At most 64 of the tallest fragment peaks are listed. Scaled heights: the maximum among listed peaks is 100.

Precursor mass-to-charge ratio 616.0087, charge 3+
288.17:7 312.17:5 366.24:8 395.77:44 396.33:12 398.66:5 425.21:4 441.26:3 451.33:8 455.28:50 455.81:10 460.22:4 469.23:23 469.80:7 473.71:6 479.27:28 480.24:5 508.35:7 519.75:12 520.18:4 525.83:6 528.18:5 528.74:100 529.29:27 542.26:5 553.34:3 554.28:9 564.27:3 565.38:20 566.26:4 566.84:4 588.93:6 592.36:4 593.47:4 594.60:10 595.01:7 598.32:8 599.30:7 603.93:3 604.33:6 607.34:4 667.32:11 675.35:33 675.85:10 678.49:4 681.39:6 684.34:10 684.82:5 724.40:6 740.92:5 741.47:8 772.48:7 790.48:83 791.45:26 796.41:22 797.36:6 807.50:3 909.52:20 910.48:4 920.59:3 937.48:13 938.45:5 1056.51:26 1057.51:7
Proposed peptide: [TMTpro]-TFQDLM[Oxidation]PTILPHL
Confidence: very strong
Calculated monoisotopic mass: 1845.0031 Da
Intensity explained: 68%
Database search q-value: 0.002
Source protein: Tellurium resistance protein TerD (KY5_1896c, A0A291Q650)
Taxon: Streptomyces formicae
Precursor neutral mass: 1845.004 Da
Fragment matches: 528.74 b6^2+ | 790.48 y7 | 455.28 b5^2+ | 395.77 y7^2+ | 675.35 b9-18^2+ | 479.27 y4 | 791.45 y7 iso1 | 1056.51 b6 | 469.23 y8^2+ | 796.41 b4 | 909.52 b5 | 937.48 y8 | 519.75 b6-18^2+ | 684.34 b9^2+ | 366.24 y3 | 772.48 y7-18 | 1057.51 b6 iso1 | 797.36 b4 iso1 | 681.39 b3 | 525.83 y9^2+ | 740.92 b10^2+ | 938.45 y8 iso1 | 480.24 y4 iso1 | 910.48 b5 iso1 | 592.36 y5 | 553.34 b2

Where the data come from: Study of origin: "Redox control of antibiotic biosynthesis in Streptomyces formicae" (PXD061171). Sample origin: Streptomyces formicae. Sample details: material: whole-cell biomass; medium: SFM agar; time: 5 days growth. The proteins had been digested by trypsin. The instrument was Orbitrap Eclipse, and the fragmentation method was CID. Fragment masses are of low resolution, good to about 0.5 m/z.